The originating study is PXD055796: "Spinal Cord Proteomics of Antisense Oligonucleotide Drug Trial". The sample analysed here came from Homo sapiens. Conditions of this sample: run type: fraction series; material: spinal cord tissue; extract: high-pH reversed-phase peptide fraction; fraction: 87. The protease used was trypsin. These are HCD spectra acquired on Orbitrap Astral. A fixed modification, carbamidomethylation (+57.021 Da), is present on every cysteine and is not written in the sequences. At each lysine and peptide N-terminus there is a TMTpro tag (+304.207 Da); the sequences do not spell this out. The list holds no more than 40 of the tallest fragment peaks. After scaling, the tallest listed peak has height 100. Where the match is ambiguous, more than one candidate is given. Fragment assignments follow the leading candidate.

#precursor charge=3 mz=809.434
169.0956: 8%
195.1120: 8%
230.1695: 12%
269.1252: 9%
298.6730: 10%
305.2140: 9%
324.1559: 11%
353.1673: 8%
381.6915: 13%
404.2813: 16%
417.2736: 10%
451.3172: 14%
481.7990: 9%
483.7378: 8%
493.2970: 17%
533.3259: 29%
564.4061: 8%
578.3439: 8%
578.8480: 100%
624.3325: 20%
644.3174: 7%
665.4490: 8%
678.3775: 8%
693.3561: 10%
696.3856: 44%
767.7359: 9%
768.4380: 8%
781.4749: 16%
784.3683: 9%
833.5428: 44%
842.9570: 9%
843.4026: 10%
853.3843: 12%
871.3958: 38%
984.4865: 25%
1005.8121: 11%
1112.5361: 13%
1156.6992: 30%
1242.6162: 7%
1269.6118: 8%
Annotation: AP internal 169.0956, PP internal 195.1120, tag ion 305.2140, PPE internal 324.1559, y5 2+ 417.2736, y1 451.3172, y6 2+ 481.7990, b2 493.2970, y2 564.4061, y8 2+ 578.8480, b3 624.3325, y3 665.4490, b4 784.3683, y5 833.5428, a5 843.4026, b5-H2O 853.3843, b5 871.3958, b6 984.4865, b7 1112.5361, y8 1156.6992
Call: TSMCSIQSAPPEPATLK
P(correct): 99%
PTMs: only the fixed ones
Cleavages seen: 12 of 16
Source protein: Calpastatin (CAST, P20810)
Location: 410-426
Residues the ladder does not order: T1-S2, S8-A9, P13-A14